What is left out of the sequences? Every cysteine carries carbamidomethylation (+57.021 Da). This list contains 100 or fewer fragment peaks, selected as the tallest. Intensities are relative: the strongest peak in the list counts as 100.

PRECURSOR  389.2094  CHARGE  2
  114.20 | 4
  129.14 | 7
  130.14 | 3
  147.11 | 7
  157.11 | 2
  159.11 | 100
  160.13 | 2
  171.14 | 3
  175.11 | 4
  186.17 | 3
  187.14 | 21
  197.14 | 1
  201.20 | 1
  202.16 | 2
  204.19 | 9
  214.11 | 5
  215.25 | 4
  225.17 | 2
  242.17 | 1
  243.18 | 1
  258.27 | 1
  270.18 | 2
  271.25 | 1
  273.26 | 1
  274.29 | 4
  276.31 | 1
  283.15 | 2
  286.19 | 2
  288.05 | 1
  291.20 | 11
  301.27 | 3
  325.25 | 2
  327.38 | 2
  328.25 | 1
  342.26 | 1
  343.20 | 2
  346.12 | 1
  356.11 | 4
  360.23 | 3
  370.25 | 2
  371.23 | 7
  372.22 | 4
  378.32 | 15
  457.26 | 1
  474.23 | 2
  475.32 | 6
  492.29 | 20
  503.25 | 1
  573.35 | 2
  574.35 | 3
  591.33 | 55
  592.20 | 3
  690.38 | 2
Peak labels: 159.11: a2, 591.33: y6, 187.14: b2, 492.29: y5, 378.32: y4, 291.20: y3, 204.19: y2, 147.11: y1, 129.14: y1-H2O, 475.32: y5-NH3, 592.20: y6 13C, 186.17: y2-H2O, 360.23: y4-H2O, 573.35: y6-H2O
Best candidate: SVVNSSGK
Certainty: firm
PTMs: none; Precursor error: +1.8 ppm; Intensity explained: 75%; Bonds covered: 6 of 7; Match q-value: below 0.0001

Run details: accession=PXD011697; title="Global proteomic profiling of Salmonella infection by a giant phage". Origin (species): Salmonella phage SPN3US. Sample conditions: material: cells; medium: M9CA medium with glucose. The digest was prepared with trypsin. The measurements were made on Orbitrap Fusion Lumos. MS2 resolution: low (0.5 m/z tolerance).